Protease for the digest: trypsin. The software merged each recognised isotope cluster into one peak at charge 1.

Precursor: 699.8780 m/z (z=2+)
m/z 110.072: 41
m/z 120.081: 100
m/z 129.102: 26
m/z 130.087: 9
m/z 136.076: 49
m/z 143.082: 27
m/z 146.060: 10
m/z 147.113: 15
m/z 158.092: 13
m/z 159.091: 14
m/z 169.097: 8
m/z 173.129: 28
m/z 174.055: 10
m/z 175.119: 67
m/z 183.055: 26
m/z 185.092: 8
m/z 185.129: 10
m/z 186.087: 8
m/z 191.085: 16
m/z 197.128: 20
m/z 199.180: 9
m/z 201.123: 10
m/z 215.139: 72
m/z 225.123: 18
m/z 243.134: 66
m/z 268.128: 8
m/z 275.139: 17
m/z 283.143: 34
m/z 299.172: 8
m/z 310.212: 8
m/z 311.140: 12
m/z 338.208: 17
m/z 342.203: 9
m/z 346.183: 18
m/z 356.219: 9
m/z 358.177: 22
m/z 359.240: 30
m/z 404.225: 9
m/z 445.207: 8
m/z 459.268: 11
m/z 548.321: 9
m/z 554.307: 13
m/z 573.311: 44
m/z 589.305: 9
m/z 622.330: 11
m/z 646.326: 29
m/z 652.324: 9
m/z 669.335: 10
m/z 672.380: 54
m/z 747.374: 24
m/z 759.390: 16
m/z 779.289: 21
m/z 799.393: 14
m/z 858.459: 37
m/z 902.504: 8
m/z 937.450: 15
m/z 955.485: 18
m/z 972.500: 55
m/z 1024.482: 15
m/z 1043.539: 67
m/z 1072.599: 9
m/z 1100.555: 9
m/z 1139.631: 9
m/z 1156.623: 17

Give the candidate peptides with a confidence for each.
1. ELIANWVNLGNR [very strong, 99%]

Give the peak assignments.
158.092 y1-NH3, 159.091 imm. W, 175.119 y1, 185.129 IA internal, 186.087 AN internal, 215.139 a2, 225.123 b2-H2O, 243.134 b2, 299.172 IAN internal, 338.208 b3-H2O, 346.183 y3, 356.219 b3, 459.268 y4, 573.311 y5, 672.380 y6, 858.459 y7, 972.500 y8, 1043.539 y9, 1156.623 y10

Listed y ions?
y1, y3, y4, y5, y6, y7, y8, y9 and y10.

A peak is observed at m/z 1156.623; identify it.
m/z 1156.623: y10, the last 10 residues (IANWVNLGNR), charge 1+.